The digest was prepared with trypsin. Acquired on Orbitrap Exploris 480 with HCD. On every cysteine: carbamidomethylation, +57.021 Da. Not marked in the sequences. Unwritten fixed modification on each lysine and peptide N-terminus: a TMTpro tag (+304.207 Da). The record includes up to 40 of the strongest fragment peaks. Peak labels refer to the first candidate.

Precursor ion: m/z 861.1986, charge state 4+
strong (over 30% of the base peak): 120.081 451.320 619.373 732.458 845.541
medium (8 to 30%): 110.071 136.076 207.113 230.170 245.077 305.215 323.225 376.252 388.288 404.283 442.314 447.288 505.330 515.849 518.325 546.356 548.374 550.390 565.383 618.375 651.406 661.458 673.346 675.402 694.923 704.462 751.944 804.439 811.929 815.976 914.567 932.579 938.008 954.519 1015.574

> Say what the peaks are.
451.320  y1
442.314  y2++
515.849  y3++
565.383  y4++
651.406  y6++
694.923  y7++
751.944  y8++
815.976  y9++
938.008  y11++
404.283  b1
505.330  b2
619.373  b3
732.458  b4
845.541  b5
932.579  b6
914.567  b6-H2O
704.462  a4
245.077  internal-DE
120.081  imm. F
305.215  whole tag

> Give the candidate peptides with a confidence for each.
VTNIISFDDEEDEQNSGDVFKK, 0.99

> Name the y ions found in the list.
y1, y2, y3, y4, y6, y7, y8, y9 and y11.

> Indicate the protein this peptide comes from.
Sorting nexin-29 (SNX29, Q8TEQ0), residues 263 to 284.